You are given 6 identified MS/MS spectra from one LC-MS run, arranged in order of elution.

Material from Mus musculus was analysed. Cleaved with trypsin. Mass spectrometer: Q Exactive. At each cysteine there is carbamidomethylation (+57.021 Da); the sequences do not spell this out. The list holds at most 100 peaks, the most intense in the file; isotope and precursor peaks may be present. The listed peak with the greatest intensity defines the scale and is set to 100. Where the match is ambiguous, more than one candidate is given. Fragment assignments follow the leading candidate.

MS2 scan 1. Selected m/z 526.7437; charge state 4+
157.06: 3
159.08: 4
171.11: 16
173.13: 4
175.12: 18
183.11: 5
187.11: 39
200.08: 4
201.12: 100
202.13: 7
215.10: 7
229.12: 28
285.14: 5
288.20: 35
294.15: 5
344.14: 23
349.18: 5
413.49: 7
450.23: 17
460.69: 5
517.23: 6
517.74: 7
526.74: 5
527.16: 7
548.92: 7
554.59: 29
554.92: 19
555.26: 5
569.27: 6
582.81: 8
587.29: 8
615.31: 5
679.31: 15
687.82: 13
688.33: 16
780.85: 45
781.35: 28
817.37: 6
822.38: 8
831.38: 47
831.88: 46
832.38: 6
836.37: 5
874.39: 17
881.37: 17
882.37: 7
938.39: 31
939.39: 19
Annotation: y1 +R at 175.12 | y3 +SS at 349.18 | y4 +T at 450.23 | y5 +H at 587.29 | y5 2+ at 294.15 | y6 +T at 688.33 | y13 2+ at 687.82 | y15 2+ +GE at 780.85 | y16 2+ +T at 831.38 | y16 3+ at 554.59 | b2 +DL at 229.12 | b3 +D at 344.14 | b9 at 874.39 | y5-H2O 2+ at 285.14 | y13-NH3 2+ at 679.31 | y16-H2O 2+ at 822.38 | a2 at 201.12 | parent 4+ at 526.74 | internal-TG at 159.08 | internal-DV-CO at 187.11 | internal-DV at 215.10 | a2 M+1 at 202.13 | y16 3+ M+1 at 554.92 | y16 3+ M+2 at 555.26 | y15 2+ M+1 at 781.35 | y16 2+ M+1 at 831.88 | y16 2+ M+2 at 832.38
Sequence: DLDVTGESGRDAEATHTSSR
Estimated confidence: almost certain, 99%
Molecular formula: C82H134N28O37; Precursor mass error: -0.4 ppm; Protein match: Paralemmin-3 (Palm3, A2TJV2); Order not fixed by the main ion series: D1-L2, G6-E7, S8-G9, R10-A14

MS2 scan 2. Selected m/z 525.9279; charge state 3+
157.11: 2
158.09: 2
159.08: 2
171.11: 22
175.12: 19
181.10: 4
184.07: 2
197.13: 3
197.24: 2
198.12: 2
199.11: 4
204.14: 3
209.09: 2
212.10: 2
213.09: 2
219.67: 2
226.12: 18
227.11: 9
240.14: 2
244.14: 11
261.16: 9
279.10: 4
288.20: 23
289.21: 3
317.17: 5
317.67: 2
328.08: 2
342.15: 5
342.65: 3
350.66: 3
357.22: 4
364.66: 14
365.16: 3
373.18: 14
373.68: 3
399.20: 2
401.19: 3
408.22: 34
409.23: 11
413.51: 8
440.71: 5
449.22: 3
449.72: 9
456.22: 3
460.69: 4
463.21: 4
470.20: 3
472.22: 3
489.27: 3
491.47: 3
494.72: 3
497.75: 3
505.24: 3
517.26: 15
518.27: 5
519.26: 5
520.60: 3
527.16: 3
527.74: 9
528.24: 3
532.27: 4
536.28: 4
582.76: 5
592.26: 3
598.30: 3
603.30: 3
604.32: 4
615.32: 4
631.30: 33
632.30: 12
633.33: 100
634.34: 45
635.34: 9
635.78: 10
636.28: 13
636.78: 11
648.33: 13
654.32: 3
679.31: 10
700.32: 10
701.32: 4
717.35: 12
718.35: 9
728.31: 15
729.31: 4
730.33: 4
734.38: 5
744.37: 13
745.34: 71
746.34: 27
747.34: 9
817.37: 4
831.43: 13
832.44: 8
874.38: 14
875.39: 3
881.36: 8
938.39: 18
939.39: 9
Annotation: y2 +GK at 204.14 | y3 +G at 261.16 | y4 +F at 408.22 | y5 +Q at 536.28 | y6 +P at 633.33 | y6 2+ at 317.17 | y7 +T at 734.38 | y8 +P at 831.43 | b2 +SR at 244.14 | b3 +L at 357.22 | b4 +C at 517.26 | b5 +N at 631.30 | b6 +N at 745.34 | b8 2+ +PT at 472.22 | y5-NH3 at 519.26 | y7-NH3 at 717.35 | b2-NH3 at 227.11 | b6-NH3 at 728.31 | b6-NH3 2+ at 364.66 | b8-H2O 2+ at 463.21 | a5 at 603.30 | internal-PT-CO at 171.11 | internal-PT-H2O at 181.10 | internal-PQ-CO at 198.12 | internal-PT at 199.11 | internal-NP at 212.10 | internal-PQ at 226.12 | y6 2+ M+1 at 317.67 | b6-NH3 2+ M+1 at 365.16 | y4 M+1 at 409.23 | b5 M+1 at 632.30 | y6 M+1 at 634.34 | y6 M+2 at 635.34 | b6-NH3 M+1 at 729.31 | b6 M+1 at 746.34 | b6 M+2 at 747.34 | y8 M+1 at 832.44
Sequence: SRLCNNPTPQFGGK
Estimated confidence: almost certain, 99%
Molecular formula: C66H106N22O21S; Precursor mass error: -0.3 ppm; Protein match: Thrombospondin-1 (Thbs1, P35441); Order not fixed by the main ion series: S1-R2, G13-K14

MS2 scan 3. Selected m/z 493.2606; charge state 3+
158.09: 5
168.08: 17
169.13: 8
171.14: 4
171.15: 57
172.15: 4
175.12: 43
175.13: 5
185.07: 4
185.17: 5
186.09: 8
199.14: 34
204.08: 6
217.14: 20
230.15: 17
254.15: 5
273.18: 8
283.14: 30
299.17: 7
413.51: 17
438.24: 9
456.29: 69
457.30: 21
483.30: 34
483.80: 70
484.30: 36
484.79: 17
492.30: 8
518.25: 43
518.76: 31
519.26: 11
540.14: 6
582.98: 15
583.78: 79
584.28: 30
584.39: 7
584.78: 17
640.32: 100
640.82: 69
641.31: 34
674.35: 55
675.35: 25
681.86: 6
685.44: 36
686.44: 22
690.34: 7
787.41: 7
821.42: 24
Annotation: y1 +R at 175.12 | y4 2+ +TIR at 273.18 | y8 2+ at 438.24 | y9 2+ +C at 518.25 | y10 2+ +M at 583.78 | y11 2+ +I at 640.32 | b2 +VV at 199.14 | b6 at 674.35 | y1-NH3 at 158.09 | y7-NH3 at 787.41 | a2 at 171.15 | a2 M+1 at 172.15 | y9 2+ M+1 at 518.76 | y9 2+ M+2 at 519.26 | y10 2+ M+1 at 584.28 | y10 2+ M+2 at 584.78 | y11 2+ M+1 at 640.82 | b6 M+1 at 675.35
Sequence: VVIMCASGDTIRR
Estimated confidence: almost certain, 99%
Molecular formula: C60H108N20O19S2; Precursor mass error: +4.0 ppm; Protein match: Atrial natriuretic peptide receptor 3 (Npr3, P70180); Order not fixed by the main ion series: S7-D9, T10-R12

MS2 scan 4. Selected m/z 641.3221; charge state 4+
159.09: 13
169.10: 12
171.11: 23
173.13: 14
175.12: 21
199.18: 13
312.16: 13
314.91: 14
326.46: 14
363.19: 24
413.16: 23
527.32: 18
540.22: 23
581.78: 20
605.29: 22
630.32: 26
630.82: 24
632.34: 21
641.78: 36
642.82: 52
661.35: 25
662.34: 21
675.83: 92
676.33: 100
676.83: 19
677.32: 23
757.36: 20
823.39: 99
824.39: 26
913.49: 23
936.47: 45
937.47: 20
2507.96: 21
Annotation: y3 +SEK at 363.19 | y5 +NQ at 605.29 | y6 +A at 676.33 | y7 +F at 823.39 | y8 +L at 936.47 | b2 +AV at 171.11 | b5 +LKD at 527.32 | b12 2+ at 675.83 | b13 2+ +Y at 757.36 | y6 M+1 at 677.32 | y7 M+1 at 824.39 | y8 M+1 at 937.47
Sequence: AVLKDPNDHTVCYLLFANQSEK
Estimated confidence: highly likely, 90%
Molecular formula: C113H176N30O36S; Precursor mass error: +0.3 ppm; Protein match: NADH-cytochrome b5 reductase 3 (Cyb5r3, Q9DCN2); Order not fixed by the main ion series: A1-V2, L3-D5, P6-C12, N18-Q19, S20-K22

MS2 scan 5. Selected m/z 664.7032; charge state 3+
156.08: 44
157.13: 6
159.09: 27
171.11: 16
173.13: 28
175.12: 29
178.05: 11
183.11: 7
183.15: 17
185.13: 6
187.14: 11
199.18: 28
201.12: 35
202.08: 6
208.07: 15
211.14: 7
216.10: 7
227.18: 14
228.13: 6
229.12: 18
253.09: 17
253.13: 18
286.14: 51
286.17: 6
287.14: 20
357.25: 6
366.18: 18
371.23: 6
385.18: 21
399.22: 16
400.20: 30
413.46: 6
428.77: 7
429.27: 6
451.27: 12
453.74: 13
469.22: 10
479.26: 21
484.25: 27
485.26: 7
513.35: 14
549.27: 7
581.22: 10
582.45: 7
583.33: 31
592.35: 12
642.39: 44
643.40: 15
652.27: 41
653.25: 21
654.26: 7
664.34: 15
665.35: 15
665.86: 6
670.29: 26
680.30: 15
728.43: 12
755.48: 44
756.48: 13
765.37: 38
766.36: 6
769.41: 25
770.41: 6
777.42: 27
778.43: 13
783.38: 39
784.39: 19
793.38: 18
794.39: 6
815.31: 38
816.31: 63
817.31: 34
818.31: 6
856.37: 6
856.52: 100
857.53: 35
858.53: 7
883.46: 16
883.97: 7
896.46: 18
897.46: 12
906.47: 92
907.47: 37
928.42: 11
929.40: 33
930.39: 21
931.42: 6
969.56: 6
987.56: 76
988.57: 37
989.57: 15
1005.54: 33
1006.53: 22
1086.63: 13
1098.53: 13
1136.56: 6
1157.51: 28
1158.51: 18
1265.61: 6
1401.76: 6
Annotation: y3 +PLK at 357.25 | y4 +R at 513.35 | y5 +E at 642.39 | y6 +L at 755.48 | y7 +T at 856.52 | y7 2+ at 428.77 | y8 +M at 987.56 | y9 +V at 1086.63 | y15 2+ at 883.46 | b2 +IL at 227.18 | b4 +DH at 479.26 | b5 +L at 592.35 | b7 +GQ at 777.42 | b8 +E at 906.47 | b8 2+ at 453.74 | b9 +V at 1005.54 | b10 +M at 1136.56 | y8-H2O at 969.56 | a2 at 199.18 | a4 at 451.27 | internal-LDH at 366.18 | y7 2+ M+1 at 429.27 | y5 M+1 at 643.40 | b7 M+1 at 778.43 | y7 M+1 at 857.53 | y7 M+2 at 858.53 | y15 2+ M+1 at 883.97 | b8 M+1 at 907.47 | y8 M+1 at 988.57 | y8 M+2 at 989.57 | b9 M+1 at 1006.53
Sequence: ILDHLGQEVMTLERPLK
Estimated confidence: almost certain, 99%
Molecular formula: C88H150N24O26S; Precursor mass error: +0.2 ppm; Protein match: Phospholipid scramblase 2 (Plscr2, Q9DCW2); Order not fixed by the main ion series: D3-H4, G6-Q7, P15-K17

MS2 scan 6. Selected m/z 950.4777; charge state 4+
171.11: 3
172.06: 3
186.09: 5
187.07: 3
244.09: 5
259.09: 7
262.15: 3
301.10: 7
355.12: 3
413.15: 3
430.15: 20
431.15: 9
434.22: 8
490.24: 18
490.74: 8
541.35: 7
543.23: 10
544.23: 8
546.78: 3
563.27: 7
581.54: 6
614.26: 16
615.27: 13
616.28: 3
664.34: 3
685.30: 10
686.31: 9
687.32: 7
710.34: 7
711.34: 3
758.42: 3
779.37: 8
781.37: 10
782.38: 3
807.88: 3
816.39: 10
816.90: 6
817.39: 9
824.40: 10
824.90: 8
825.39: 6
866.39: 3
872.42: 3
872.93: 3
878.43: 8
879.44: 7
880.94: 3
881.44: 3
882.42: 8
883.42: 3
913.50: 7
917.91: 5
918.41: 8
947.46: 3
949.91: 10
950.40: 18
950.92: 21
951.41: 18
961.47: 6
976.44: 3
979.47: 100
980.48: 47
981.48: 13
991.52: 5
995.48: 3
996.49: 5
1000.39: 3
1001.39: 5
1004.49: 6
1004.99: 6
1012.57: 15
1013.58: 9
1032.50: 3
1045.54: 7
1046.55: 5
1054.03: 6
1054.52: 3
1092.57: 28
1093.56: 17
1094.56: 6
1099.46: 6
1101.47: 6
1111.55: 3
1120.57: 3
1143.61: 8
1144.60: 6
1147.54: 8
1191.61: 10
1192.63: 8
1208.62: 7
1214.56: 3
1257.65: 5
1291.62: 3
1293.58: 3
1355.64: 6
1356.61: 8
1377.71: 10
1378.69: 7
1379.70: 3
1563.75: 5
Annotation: y4 at 434.22 | y5 +E at 563.27 | y6 +F at 710.34 | y7 +A at 781.37 | y8 +T at 882.42 | y9 +P at 979.47 | y9 2+ at 490.24 | y10 +L at 1092.57 | y10 2+ at 546.78 | y11 +V at 1191.61 | y13 +GE at 1377.71 | b2 +LG at 171.11 | b5 +TIR at 541.35 | b9 at 913.50 | b10 +V at 1012.57 | b11 +M at 1143.61 | b12 +N at 1257.65 | b15 2+ +M[Oxidation]NE at 824.40 | b16 2+ +I at 880.94 | y9-H2O at 961.47 | b16-NH3 2+ at 872.42 | b18-NH3 2+ at 1004.49 | b19-NH3 2+ at 1054.03 | internal-GQ at 186.09 | internal-GE at 187.07 | internal-NE at 244.09 | y9 2+ M+1 at 490.74 | y6 M+1 at 711.34 | y7 M+1 at 782.38 | b15 2+ M+1 at 824.90 | b15 2+ M+2 at 825.39 | b16-NH3 2+ M+1 at 872.93 | b16 2+ M+1 at 881.44 | y8 M+1 at 883.42 | y9 M+1 at 980.48 | y9 M+2 at 981.48 | b18-NH3 2+ M+1 at 1004.99 | b10 M+1 at 1013.58 | y10 M+1 at 1093.56 | y10 M+2 at 1094.56 | y11 M+1 at 1192.63
Sequence: LGTIRPSSTVMNM[Oxidation]NEIYTVLGQGEVLPTAFEASEK
Estimated confidence: almost certain, 98%
Molecular formula: C165H268N42O56S2; Precursor mass error: -1.0 ppm; Protein match: Tubulointerstitial nephritis antigen-like (Tinagl1, Q99JR5); Order not fixed by the main ion series: L1-G2, T3-R5, P6-T9, M13-E15, Y17-Q22, G23-E24, A32-K35